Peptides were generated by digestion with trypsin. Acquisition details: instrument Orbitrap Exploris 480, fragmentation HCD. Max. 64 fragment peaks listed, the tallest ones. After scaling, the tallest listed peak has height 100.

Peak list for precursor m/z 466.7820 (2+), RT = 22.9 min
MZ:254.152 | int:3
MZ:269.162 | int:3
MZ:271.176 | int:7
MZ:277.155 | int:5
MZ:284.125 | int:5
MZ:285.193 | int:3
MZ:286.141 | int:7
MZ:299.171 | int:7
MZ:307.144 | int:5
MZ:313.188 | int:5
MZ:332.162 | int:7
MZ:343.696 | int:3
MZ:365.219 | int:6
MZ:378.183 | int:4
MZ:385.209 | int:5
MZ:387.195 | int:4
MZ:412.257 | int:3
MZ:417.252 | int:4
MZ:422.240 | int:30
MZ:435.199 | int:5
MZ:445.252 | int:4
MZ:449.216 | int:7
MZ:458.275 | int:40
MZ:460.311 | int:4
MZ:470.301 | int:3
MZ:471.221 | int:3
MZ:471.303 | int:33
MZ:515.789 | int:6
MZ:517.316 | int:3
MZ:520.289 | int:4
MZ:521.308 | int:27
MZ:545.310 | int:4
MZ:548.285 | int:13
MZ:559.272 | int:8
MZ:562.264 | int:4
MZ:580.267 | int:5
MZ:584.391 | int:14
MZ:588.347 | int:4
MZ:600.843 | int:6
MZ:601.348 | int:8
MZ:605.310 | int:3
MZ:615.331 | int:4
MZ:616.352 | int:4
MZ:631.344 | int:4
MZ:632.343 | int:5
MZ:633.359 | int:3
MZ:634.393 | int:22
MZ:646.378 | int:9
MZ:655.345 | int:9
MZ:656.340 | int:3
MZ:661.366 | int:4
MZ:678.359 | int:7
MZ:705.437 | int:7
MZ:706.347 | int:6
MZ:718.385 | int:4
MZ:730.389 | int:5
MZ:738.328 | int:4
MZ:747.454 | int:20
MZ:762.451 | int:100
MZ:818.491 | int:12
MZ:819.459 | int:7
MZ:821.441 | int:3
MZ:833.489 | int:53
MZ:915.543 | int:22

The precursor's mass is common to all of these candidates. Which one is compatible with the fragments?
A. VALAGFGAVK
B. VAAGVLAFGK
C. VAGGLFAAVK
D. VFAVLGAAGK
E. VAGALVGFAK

E

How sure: 99%
Annotation: [(365.219, "y3"), (422.240, "y4"), (521.308, "y5"), (634.393, "y6"), (705.437, "y7"), (762.451, "y8"), (833.489, "y9"), (417.252, "y9^2+"), (299.171, "b4"), (412.257, "b5"), (271.176, "a4"), (313.188, "internal-AGAL")]